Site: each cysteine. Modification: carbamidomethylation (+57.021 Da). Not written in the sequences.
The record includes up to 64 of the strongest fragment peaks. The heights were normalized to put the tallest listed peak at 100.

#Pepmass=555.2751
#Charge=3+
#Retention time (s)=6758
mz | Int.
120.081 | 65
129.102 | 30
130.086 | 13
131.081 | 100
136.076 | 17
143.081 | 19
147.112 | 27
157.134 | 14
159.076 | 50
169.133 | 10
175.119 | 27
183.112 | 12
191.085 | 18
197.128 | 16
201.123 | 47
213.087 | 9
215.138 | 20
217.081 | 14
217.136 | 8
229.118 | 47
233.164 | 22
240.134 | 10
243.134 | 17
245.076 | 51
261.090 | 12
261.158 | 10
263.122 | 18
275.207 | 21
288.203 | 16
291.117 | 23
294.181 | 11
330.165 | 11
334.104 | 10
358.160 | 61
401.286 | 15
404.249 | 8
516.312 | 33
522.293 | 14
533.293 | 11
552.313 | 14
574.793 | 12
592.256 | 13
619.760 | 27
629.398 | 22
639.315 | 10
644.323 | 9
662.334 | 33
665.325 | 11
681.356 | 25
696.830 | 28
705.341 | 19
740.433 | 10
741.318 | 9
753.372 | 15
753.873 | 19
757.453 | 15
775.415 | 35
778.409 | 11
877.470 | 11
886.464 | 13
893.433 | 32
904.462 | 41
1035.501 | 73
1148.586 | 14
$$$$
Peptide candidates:
  SALDEIMEIEEEKK: very high
Precursor error: +0.8 ppm | Intensity explained: 42% | Observed mass: 1662.803 Da
Matched peaks: a(2) = 131.08 | y(8) = 1035.50 | int LDE = 358.16 | b(2) = 159.08 | y(7) = 904.46 | y(6) = 775.42 | y(5) = 662.33 | y(1)-H2O = 129.10 | y(11)^2+ = 696.83 | y(1) = 147.11 | y(2) = 275.21 | y(12)^2+ 13C = 753.87 | y(12)^2+ = 753.37 | y(9) = 1148.59 | y(1)-NH3 = 130.09 | y(9)^2+ = 574.79 | y(4) = 533.29 | y(10)^2+ = 639.32 | y(5)-H2O = 644.32 | y(3) = 404.25

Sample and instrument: The material is from Homo sapiens. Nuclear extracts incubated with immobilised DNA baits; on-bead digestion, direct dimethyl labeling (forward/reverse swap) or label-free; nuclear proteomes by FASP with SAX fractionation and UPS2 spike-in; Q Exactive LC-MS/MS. Recorded for this sample: strain: K562; treatment: none (nuclear proteome); extract: nuclear extract, FASP digest; method: label-free, SAX fractionation; fraction: SAX pH 3. The enzyme used for digestion was trypsin. Fragmentation: HCD.